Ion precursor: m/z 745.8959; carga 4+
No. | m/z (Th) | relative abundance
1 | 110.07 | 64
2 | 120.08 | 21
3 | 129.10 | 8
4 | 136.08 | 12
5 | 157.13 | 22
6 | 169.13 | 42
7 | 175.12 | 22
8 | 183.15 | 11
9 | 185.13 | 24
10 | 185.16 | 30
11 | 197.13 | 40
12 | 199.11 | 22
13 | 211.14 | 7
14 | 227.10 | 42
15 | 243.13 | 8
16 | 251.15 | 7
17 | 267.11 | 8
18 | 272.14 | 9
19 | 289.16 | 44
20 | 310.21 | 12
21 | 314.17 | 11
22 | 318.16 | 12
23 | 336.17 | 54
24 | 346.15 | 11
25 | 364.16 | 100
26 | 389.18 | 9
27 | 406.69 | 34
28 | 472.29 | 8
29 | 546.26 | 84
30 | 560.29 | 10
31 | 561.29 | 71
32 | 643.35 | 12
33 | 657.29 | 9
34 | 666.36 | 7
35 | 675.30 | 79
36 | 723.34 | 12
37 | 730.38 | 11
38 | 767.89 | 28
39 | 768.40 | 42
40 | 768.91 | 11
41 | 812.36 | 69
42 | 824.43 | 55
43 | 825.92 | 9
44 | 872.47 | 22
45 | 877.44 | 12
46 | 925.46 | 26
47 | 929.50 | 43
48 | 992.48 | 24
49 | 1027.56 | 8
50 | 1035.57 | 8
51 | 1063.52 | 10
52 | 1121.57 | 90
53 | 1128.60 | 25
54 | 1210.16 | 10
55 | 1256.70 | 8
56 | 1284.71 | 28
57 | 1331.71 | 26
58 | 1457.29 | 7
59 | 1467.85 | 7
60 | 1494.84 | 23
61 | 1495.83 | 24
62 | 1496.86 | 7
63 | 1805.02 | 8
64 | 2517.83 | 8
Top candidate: [Acetyl]-EGHPVYPQLRPGYIPIPVLHEGAENR
Estimated confidence: probable, 90%
Other possibilities: nothing close
Chemical formula: C136H206N38O38
Monoisotopic mass: 2979.5355 Da
Precursor mass error: +6.4 ppm
Protein match: BAG family molecular chaperone regulator 3 (BAG3, O95817)
Residues: 81-106
Species: Homo sapiens
Precursor neutral mass: 2979.554 Da
Stretches of unproven order: E1-H3, P4-V5, P7-L9, R10-I14, P15-I16, P17-V18, G22-E24
Explained peaks:
- y1 +R, 175.12
- y2 +N, 289.16
- y5 +GAE, 546.26
- y6 +E, 675.30
- y7 +H, 812.36
- y7^2+, 406.69
- y8 +L, 925.46
- y10 +PV, 1121.57
- y10^2+, 561.29
- y12 +PI, 1331.71
- y12^2+, 666.36
- y20^2+, 1128.60
- y21^2+ +Y, 1210.16
- y23^3+ +PV, 872.47
- b9, 1063.52
- y2-17, 272.14
- y6-18, 657.29
- y15-17^2+, 824.43
- int PV-28, 169.13
- int IP-28, 183.15
- int PV, 197.13
- int IP, 211.14
- int LH, 251.15
- int HE, 267.11
- int IPV, 310.21
- int YPQ, 389.18
- immonium H, 110.07
- immonium Y, 136.08

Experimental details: Taxon: Homo sapiens. The peptides result from digestion with trypsin. Fragmented by HCD.